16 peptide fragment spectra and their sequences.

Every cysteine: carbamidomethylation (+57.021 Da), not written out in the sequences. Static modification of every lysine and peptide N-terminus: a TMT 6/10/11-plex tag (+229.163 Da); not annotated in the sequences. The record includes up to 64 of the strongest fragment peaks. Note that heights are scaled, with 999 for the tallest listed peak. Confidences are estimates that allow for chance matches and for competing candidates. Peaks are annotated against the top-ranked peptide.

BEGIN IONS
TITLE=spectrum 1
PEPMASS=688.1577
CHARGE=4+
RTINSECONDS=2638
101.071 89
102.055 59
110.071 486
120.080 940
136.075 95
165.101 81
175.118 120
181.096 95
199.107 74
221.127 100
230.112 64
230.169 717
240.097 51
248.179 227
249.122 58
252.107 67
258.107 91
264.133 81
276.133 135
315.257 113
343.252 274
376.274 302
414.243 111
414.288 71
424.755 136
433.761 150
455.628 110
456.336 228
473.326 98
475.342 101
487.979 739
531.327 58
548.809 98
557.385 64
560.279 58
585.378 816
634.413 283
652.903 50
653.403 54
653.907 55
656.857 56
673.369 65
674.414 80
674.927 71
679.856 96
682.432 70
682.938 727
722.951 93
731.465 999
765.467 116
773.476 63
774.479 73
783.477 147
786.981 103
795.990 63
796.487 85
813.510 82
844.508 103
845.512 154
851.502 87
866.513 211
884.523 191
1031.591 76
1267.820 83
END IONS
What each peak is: 731.465 y9²⁺; 120.080 F immonium; 585.378 b3; 487.979 y9³⁺; 682.938 y8²⁺; 230.169 whole tag; 376.274 y1; 634.413 y7²⁺; 343.252 b1; 456.336 b2; 866.513 b6-H2O; 884.523 b6; 783.477 b5; 276.133 internal-FQ; 765.467 b5-H2O; 315.257 a1; 455.628 y8³⁺; 786.981 y10-H2O²⁺; 221.127 internal-TF-CO; 473.326 y2; 181.096 internal-PT-H2O; 722.951 y9-NH3²⁺; 258.107 internal-QE; 101.071 Q immonium; 851.502 y11-NH3²⁺; 796.487 y5-NH3; 1267.820 y7; 813.510 y5; 1031.591 b7; 199.107 internal-PT; 682.432 b4; 557.385 a3; 230.112 internal-QE-CO; 795.990 y10²⁺; 102.055 E immonium; 249.122 internal-TF; 240.097 internal-QE-H2O
Leading candidate: ILEPTTFQEPPPKPSRPK [secure]

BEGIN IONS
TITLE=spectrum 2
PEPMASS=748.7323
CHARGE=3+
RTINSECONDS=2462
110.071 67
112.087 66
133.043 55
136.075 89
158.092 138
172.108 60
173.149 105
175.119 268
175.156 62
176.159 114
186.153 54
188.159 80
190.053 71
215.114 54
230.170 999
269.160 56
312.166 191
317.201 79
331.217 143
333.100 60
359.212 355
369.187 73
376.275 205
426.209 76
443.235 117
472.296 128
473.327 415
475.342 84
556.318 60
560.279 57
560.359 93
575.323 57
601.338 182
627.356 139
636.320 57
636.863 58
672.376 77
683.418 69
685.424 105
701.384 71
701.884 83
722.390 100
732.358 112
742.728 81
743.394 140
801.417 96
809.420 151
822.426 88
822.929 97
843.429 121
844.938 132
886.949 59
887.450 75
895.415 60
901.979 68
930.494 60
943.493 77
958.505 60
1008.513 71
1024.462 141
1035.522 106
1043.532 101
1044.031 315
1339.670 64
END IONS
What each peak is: 230.170 whole tag; 359.212 b1; 175.119 y1; 312.166 y3-NH3; 601.338 b3; 809.420 b10²⁺; 331.217 a1; 627.356 y7; 158.092 y1-NH3; 844.938 b11²⁺; 472.296 b2; 843.429 y9; 443.235 y5; 722.390 y12²⁺; 822.929 y14²⁺+i; 801.417 b5; 822.426 y14²⁺; 701.884 b8²⁺+i; 742.728 p-H2O³⁺; 672.376 b4; 943.493 y16²⁺; 426.209 y5-NH3; 887.450 y15²⁺+i; 369.187 y4-NH3; 701.384 b8²⁺; 112.087 R-NH3 immonium; 958.505 b14²⁺; 556.318 y6; 886.949 y15²⁺; 636.863 b7²⁺; 215.114 y2-NH3
Leading candidate: EIEAENKESEALGGPGR [secure]

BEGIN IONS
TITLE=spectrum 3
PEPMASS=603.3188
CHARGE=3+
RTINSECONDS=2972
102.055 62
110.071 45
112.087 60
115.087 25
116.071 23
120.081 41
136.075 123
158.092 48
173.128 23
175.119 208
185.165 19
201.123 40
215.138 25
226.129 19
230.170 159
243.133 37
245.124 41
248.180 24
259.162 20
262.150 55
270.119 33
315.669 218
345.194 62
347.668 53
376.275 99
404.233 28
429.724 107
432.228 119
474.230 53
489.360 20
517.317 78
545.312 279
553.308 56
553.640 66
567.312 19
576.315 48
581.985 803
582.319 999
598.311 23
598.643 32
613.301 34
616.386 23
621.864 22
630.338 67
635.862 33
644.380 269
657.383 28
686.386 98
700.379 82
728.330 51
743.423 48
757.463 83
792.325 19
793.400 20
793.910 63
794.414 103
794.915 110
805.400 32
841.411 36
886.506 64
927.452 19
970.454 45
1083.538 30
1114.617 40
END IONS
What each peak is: 582.319 p-CH4SO³⁺+i; 581.985 p-CH4SO³⁺; 545.312 b3; 644.380 b4; 315.669 y5-CH4SO²⁺; 175.119 y1; 230.170 whole tag; 432.228 b2; 757.463 b5; 700.379 b10²⁺; 517.317 a3; 886.506 b6; 102.055 E immonium; 345.194 b1; 112.087 R-NH3 immonium; 262.150 y2; 347.668 y5²⁺; 474.230 y4-CH4SO; 158.092 y1-NH3; 245.124 y2-NH3; 1114.617 b8; 635.862 b9²⁺; 404.233 a2; 616.386 a4; 792.325 y6-NH3
Leading candidate: DSIVLELDREM(ox)SR [secure]

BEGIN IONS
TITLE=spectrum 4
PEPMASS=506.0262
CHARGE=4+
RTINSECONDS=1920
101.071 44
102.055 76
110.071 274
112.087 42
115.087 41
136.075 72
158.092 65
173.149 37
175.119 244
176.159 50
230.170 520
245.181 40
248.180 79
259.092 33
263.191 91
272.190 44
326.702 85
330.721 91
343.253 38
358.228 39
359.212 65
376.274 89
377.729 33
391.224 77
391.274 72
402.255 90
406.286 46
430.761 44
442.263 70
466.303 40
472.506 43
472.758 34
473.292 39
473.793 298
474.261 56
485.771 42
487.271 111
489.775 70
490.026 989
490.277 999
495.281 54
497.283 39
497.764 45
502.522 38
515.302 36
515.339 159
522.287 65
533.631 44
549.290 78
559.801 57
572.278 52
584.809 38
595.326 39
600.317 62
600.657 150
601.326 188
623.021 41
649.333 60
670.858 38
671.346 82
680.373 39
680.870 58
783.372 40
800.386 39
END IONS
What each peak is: 490.277 p-CH4SO⁴⁺+i; 490.026 p-CH4SO⁴⁺; 230.170 whole tag; 175.119 y1; 487.271 b2; 330.721 y3²⁺; 102.055 E immonium; 158.092 y1-NH3; 359.212 b1; 559.801 y7²⁺; 495.281 y6²⁺; 101.071 Q immonium; 430.761 y5²⁺; 112.087 R-NH3 immonium
Leading candidate: EQLM(ox)REEAEQKR [probable]

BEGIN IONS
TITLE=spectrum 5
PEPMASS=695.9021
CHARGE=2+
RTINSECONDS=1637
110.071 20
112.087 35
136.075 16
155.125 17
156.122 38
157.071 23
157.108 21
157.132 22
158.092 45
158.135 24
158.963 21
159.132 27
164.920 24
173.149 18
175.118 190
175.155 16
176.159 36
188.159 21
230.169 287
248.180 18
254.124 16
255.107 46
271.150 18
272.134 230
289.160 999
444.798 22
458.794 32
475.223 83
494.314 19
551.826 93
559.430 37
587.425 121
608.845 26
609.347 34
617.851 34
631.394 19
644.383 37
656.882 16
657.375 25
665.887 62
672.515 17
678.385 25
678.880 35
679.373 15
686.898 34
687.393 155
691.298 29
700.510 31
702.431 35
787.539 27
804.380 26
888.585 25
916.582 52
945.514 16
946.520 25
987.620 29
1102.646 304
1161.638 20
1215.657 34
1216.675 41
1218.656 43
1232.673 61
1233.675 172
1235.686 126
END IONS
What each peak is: 289.160 y2; 1102.646 b6; 230.169 whole tag; 272.134 y2-NH3; 175.118 y1; 687.393 p-NH3²⁺; 587.425 b1; 551.826 b6²⁺; 475.223 y4; 916.582 b4; 158.092 y1-NH3; 559.430 a1; 112.087 R-NH3 immonium; 686.898 p-H2O²⁺; 609.347 b7²⁺+i; 458.794 b4²⁺; 700.510 b2; 691.298 y6; 987.620 b5; 787.539 b3; 608.845 b7²⁺; 804.380 y7; 888.585 a4; 157.108 y1-H2O; 494.314 b5²⁺; 271.150 y2-H2O; 672.515 a2
Leading candidate: KLSEADNR [secure]

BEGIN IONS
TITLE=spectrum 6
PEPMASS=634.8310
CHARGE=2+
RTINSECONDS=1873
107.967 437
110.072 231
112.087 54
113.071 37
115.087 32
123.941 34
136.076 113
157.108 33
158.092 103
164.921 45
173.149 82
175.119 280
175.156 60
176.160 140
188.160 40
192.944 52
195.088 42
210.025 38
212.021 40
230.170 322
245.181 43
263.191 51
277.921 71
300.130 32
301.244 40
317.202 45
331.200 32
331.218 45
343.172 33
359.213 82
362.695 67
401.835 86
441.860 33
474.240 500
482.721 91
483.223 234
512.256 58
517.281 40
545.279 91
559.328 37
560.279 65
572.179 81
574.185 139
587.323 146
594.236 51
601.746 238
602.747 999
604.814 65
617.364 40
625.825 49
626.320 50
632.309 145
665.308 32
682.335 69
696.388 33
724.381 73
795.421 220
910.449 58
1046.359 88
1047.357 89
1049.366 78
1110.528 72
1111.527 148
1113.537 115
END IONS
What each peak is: 474.240 b2; 230.170 whole tag; 175.119 y1; 110.072 H immonium; 795.421 b5; 587.323 b3; 158.092 y1-NH3; 545.279 y7; 359.213 b1; 724.381 b4; 682.335 y8; 910.449 y10; 512.256 b9²⁺; 112.087 R-NH3 immonium; 626.320 p-NH3²⁺; 625.825 p-H2O²⁺; 331.218 a1; 559.328 a3; 696.388 a4; 157.108 y1-H2O; 343.172 y4-NH3; 665.308 y8-NH3
Leading candidate: EDIHAGGGGAR [secure]

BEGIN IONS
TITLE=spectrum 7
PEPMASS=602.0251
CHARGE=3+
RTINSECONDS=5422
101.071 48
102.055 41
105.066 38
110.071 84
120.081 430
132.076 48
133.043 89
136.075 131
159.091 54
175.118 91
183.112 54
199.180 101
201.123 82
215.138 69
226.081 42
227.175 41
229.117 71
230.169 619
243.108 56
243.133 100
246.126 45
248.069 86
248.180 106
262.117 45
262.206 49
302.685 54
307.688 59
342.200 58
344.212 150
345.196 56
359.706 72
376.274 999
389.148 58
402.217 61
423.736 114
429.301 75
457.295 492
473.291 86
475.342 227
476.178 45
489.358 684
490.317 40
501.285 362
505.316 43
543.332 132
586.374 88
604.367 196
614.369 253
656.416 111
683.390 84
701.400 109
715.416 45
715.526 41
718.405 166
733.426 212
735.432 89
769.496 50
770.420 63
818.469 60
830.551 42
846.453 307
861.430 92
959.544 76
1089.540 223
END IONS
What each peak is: 376.274 y1; 489.358 y2; 230.169 whole tag; 501.285 b3; 614.369 b4; 1089.540 b8; 543.332 y7-H2O²⁺; 701.400 b5; 861.430 b6; 133.043 C(cam) immonium; 586.374 a4; 473.291 a3; 683.390 b5-H2O; 402.217 b2; 342.200 internal-LDL; 389.148 internal-CLD; 345.196 b1; 476.178 internal-SCLD; 830.551 y5; 715.526 y4
Leading candidate: DGVISCLDLILK [secure]

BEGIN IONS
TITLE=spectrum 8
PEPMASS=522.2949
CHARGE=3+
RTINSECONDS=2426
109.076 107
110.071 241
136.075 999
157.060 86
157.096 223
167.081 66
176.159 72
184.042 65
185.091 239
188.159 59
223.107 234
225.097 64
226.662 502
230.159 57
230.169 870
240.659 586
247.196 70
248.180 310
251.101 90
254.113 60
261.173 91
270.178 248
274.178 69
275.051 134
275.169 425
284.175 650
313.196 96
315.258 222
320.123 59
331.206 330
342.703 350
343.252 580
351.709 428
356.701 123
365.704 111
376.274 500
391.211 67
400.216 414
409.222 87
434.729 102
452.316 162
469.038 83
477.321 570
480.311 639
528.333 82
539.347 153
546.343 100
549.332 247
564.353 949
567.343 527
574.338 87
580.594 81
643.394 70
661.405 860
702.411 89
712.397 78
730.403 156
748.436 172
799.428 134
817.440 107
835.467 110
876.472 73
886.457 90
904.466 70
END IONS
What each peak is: 136.075 Y immonium; 564.353 y3; 230.169 whole tag; 661.405 y4; 284.175 b3²⁺; 480.311 b2; 240.659 b2²⁺; 343.252 b1; 477.321 y2; 567.343 b3; 376.274 y1; 275.169 b3-H2O²⁺; 400.216 b5-H2O²⁺; 331.206 y4²⁺; 549.332 b3-H2O; 110.071 H immonium; 185.091 internal-SP; 223.107 internal-SY-CO; 157.096 internal-SP-CO; 315.258 a1; 748.436 y5; 452.316 a2; 730.403 b4; 539.347 a3; 799.428 b5-H2O; 356.701 b4-H2O²⁺; 365.704 b4²⁺; 835.467 y6; 817.440 b5; 546.343 y3-H2O; 886.457 b6-H2O; 251.101 internal-SY; 702.411 a4; 409.222 b5²⁺; 712.397 b4-H2O; 876.472 a6; 643.394 y4-H2O; 904.466 b6; 167.081 internal-SP-H2O; 225.097 internal-HS; 230.159 y2-H2O²⁺
Leading candidate: LHSYSSPSTK [secure]

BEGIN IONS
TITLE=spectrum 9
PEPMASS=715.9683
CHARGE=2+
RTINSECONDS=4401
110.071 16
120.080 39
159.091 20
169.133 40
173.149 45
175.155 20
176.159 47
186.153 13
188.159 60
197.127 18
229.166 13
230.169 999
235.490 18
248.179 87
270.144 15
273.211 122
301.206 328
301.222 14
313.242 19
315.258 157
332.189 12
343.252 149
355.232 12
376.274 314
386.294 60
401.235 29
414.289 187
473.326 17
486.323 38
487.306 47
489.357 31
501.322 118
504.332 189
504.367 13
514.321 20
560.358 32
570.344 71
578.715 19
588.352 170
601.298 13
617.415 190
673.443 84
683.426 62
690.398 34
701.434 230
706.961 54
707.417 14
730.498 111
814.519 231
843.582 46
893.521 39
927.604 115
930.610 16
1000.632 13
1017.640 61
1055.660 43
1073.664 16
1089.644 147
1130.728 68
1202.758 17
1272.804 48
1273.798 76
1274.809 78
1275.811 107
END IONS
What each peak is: 230.169 whole tag; 301.206 b1; 376.274 y1; 814.519 b6; 701.434 b5; 617.415 y3; 504.332 y2; 414.289 b2; 588.352 b4; 273.211 a1; 501.322 b3; 927.604 b7; 730.498 y4; 673.443 a5; 570.344 b4-H2O; 1130.728 y8; 683.426 b5-H2O; 1017.640 y7; 386.294 a2; 706.961 p-H2O²⁺; 487.306 y2-NH3; 843.582 y5; 1055.660 b8; 486.323 y2-H2O; 560.358 a4; 401.235 internal-LSSL; 473.326 a3; 930.610 y6; 355.232 internal-LLQ
Leading candidate: ALSSLLLQK [secure]

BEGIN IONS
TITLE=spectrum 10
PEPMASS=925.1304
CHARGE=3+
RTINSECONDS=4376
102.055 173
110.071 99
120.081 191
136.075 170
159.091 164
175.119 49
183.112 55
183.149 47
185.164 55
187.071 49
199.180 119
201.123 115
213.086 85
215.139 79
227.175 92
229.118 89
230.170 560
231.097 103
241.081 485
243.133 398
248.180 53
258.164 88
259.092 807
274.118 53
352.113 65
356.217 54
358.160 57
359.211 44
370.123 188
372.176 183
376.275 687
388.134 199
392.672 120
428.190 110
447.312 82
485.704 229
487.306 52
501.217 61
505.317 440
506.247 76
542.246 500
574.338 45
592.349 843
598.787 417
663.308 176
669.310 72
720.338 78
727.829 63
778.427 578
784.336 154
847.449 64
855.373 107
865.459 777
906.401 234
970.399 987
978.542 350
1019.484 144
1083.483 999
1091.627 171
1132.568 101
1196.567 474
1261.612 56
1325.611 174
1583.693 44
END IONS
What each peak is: 1083.483 b7; 970.399 b6; 592.349 y3; 259.092 internal-EE; 865.459 y5; 376.275 y1; 778.427 y4; 230.170 whole tag; 241.081 internal-EE-H2O; 1196.567 b8; 505.317 y2; 243.133 internal-LE; 978.542 y6; 906.401 b6-CH4SO; 388.134 internal-EEE; 370.123 internal-EEE-H2O; 372.176 internal-LEE; 1325.611 b9; 102.055 E immonium; 1091.627 y7; 136.075 Y immonium; 159.091 W immonium; 784.336 b4; 1019.484 b7-CH4SO; 199.180 internal-LL-CO; 201.123 internal-IS; 855.373 b5; 231.097 internal-EE-CO; 1132.568 b8-CH4SO; 227.175 internal-LL; 229.118 internal-DL; 215.139 internal-LE-CO; 720.338 b4-CH4SO; 506.247 b2; 669.310 b3; 847.449 y5-H2O; 501.217 internal-LEEE; 358.160 internal-EEV; 1261.612 b9-CH4SO; 183.112 internal-IS-H2O; 356.217 internal-LLE; 274.118 internal-SW; 487.306 y2-H2O; 187.071 internal-DA; 574.338 y3-H2O; 1583.693 b11; 359.211 b1
Leading candidate: EM(ox)YDADLLEEEVIISWSEK [secure]

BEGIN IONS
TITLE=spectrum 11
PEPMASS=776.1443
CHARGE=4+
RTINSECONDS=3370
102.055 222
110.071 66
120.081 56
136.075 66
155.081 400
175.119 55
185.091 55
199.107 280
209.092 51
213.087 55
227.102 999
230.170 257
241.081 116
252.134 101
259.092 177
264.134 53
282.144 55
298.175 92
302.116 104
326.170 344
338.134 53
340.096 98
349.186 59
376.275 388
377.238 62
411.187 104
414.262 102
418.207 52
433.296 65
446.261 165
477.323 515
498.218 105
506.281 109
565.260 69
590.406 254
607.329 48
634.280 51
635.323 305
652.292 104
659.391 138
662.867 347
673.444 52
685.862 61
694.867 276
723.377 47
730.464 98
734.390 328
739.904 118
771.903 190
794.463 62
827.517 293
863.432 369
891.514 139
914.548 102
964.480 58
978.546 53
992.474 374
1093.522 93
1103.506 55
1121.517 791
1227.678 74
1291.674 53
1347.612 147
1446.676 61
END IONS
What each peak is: 227.102 internal-EP; 1121.517 b7; 477.323 y2; 155.081 internal-PG; 376.275 y1; 992.474 b6; 863.432 b5; 662.867 y11-CH4SO²⁺; 326.170 internal-PEV; 734.390 b4; 635.323 b3; 827.517 y6-CH4SO; 199.107 internal-EP-CO; 694.867 y11²⁺; 230.170 whole tag; 590.406 y3; 102.055 E immonium; 771.903 y13²⁺; 259.092 internal-EE; 446.261 y6²⁺; 1347.612 b9; 891.514 y6; 739.904 y13-CH4SO²⁺; 241.081 internal-EE-H2O; 506.281 b2; 498.218 internal-PPSES; 411.187 internal-PPSE; 302.116 internal-PGM(ox); 914.548 y7-CH4SO; 414.262 y6-CH4SO²⁺; 252.134 internal-PGP; 730.464 y5-CH4SO; 1093.522 a7; 1227.678 y10-CH4SO; 565.260 internal-PGPPSE; 794.463 y5; 377.238 b1; 1446.676 b10; 685.862 y11-H2O²⁺; 349.186 internal-PGPP; 964.480 a6; 120.081 F immonium; 185.091 internal-PS; 1103.506 b7-H2O; 282.144 internal-PPS; 264.134 internal-PPS-H2O; 1291.674 y10; 978.546 y7; 673.444 y4-CH4SO; 209.092 internal-EP-H2O; 607.329 a3; 723.377 y12²⁺
Leading candidate: FEEVEEEPEVIPGPPSESPGM(ox)LTK [secure]

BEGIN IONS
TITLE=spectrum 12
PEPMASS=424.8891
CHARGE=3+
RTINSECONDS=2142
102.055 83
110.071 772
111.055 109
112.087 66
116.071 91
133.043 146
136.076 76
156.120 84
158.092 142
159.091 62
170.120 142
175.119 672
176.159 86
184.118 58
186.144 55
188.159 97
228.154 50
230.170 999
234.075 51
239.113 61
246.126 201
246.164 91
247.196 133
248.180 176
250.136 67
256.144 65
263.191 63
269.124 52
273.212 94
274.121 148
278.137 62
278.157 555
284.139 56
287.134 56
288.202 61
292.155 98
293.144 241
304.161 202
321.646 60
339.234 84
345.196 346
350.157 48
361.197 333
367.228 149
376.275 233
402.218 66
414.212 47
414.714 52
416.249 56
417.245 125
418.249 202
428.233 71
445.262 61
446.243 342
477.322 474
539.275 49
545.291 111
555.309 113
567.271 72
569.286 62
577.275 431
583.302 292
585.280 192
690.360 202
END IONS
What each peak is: 230.170 whole tag; 110.071 H immonium; 175.119 y1; 577.275 y4; 345.196 b1; 446.243 b2; 583.302 b3; 304.161 y2; 418.249 a2; 690.360 y5; 133.043 C(cam) immonium; 158.092 y1-NH3; 417.245 y3; 555.309 a3; 292.155 b3²⁺; 102.055 E immonium; 428.233 b2-H2O; 112.087 R-NH3 immonium; 287.134 y2-NH3; 414.212 y6²⁺
Leading candidate: DTHICLER [secure]

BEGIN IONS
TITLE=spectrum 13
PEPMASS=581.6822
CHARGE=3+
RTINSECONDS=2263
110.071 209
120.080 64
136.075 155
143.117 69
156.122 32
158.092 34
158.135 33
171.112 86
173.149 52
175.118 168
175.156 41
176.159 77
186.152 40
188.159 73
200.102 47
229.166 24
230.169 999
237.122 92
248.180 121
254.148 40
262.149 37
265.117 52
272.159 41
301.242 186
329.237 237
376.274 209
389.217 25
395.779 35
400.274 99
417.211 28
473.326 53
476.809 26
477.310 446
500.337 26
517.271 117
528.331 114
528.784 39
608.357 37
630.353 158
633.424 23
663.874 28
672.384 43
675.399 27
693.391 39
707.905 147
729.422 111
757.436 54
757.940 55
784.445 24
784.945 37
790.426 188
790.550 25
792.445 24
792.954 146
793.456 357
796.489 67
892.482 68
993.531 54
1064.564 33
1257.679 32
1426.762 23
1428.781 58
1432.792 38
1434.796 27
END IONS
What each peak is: 230.169 whole tag; 477.310 y4²⁺; 329.237 b1; 376.274 y1; 790.426 b5; 301.242 a1; 136.075 Y immonium; 707.905 y8²⁺; 528.331 b3; 400.274 b2; 120.080 F immonium; 672.384 y7²⁺; 608.357 y6²⁺; 395.779 y3²⁺; 663.874 y7-NH3²⁺; 675.399 b4; 500.337 a3; 790.550 y3
Leading candidate: VAQFDYGKK [secure]

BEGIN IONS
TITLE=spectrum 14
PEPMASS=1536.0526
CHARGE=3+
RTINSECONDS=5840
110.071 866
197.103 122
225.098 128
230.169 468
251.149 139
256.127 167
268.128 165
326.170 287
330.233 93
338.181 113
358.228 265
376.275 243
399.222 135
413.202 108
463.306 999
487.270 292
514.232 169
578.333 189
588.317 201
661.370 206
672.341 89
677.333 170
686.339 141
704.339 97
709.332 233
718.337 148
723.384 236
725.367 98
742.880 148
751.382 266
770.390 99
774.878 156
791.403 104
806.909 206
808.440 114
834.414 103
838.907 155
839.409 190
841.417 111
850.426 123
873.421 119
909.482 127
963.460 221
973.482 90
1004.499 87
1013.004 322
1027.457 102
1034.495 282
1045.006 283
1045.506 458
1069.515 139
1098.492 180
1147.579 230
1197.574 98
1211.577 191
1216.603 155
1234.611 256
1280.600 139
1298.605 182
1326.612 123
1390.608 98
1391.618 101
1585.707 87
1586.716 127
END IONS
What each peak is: 463.306 y2; 110.071 H immonium; 230.169 whole tag; 1045.506 b16²⁺+i; 487.270 b2; 326.170 internal-PLD; 1045.006 b16²⁺; 1034.495 b7-CH4SO; 751.382 b4; 358.228 b1; 1234.611 b9-CH4SO; 376.275 y1; 723.384 a4; 709.332 b10-H2O²⁺; 1147.579 b8-CH4SO; 963.460 b6-CH4SO; 661.370 y4-CH4SO; 588.317 b3; 1211.577 b8; 839.409 b12²⁺+i; 578.333 y3; 1298.605 b9; 1098.492 b7; 774.878 b11²⁺; 838.907 b12²⁺; 718.337 b10²⁺; 1280.600 b9-H2O; 1069.515 y7-CH4SO; 251.149 internal-HL; 399.222 internal-PSTL; 225.098 internal-SH; 1586.716 y11-CH4SO+i; 909.482 y6-CH4SO; 1326.612 y9-CH4SO; 197.103 internal-SH-CO; 873.421 b13-H2O²⁺; 808.440 y5-CH4SO; 338.181 internal-LSH; 413.202 internal-SPLD; 834.414 b5-CH4SO; 1027.457 b6; 1391.618 y9+i; 1197.574 y8-CH4SO; 725.367 y4; 1390.608 y9; 330.233 a1; 973.482 y6; 1585.707 y11-CH4SO
Leading candidate: QETYM(ox)EALSHLQSPLDPSTLLEEVCVEQCTFM(ox)DSK [secure]

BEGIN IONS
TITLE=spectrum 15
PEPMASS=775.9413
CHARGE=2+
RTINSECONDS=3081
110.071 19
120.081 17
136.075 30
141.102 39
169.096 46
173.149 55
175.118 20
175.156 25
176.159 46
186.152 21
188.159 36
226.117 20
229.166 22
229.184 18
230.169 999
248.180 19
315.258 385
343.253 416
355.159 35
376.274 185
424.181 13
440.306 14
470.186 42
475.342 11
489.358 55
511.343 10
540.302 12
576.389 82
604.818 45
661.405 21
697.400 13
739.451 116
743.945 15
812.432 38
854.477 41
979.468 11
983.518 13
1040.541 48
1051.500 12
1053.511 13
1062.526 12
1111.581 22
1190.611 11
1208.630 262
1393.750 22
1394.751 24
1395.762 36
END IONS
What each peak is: 230.169 whole tag; 343.253 b1; 315.258 a1; 1208.630 y9; 376.274 y1; 739.451 y4; 576.389 y3; 489.358 y2; 1040.541 y7; 169.096 internal-PA; 604.818 y9²⁺; 470.186 internal-PAGED; 854.477 y5; 141.102 internal-PA-CO; 812.432 b6; 355.159 internal-PAGE; 136.075 Y immonium; 1111.581 y8; 226.117 internal-PAG; 440.306 b2; 697.400 b5; 983.518 y6; 1062.526 b8; 1190.611 y9-H2O; 511.343 b3
Leading candidate: IPAGEDYSLK [secure]

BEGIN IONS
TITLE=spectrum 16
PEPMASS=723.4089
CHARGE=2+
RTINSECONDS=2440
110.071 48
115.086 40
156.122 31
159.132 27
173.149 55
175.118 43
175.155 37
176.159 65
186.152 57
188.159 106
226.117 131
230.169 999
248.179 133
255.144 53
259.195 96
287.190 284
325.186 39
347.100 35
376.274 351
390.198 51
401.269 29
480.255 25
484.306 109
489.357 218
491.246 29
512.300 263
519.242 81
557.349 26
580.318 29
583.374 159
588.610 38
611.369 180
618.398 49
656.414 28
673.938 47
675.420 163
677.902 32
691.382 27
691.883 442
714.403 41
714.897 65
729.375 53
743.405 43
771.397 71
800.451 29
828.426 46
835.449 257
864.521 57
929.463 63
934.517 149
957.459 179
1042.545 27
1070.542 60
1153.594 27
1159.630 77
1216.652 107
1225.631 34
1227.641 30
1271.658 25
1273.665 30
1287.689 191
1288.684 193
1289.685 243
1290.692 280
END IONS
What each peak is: 230.169 whole tag; 376.274 y1; 287.190 b1; 512.300 b3; 835.449 y5; 489.357 y2; 611.369 b4; 957.459 b7; 675.420 y4; 583.374 a4; 934.517 y6; 484.306 a3; 259.195 a1; 1159.630 y8; 771.397 b5; 714.897 p-NH3²⁺; 929.463 a7; 1070.542 b8; 618.398 y3; 828.426 b6; 743.405 a5; 714.403 p-H2O²⁺; 325.186 internal-PQV; 347.100 internal-CGE; 580.318 y8²⁺; 1042.545 a8
Leading candidate: GPQVCGELK [secure]

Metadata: Biological source: Mus musculus. Experimental condition: material: CD4+ T cell blasts; extract: streptavidin affinity purification; mixed: p110δ-AviTag vs control pull-down, unstimulated vs TCR-stimulated. The sample was digested using trypsin. The measurements used Q Exactive Plus as the mass spectrometer and HCD for fragmentation.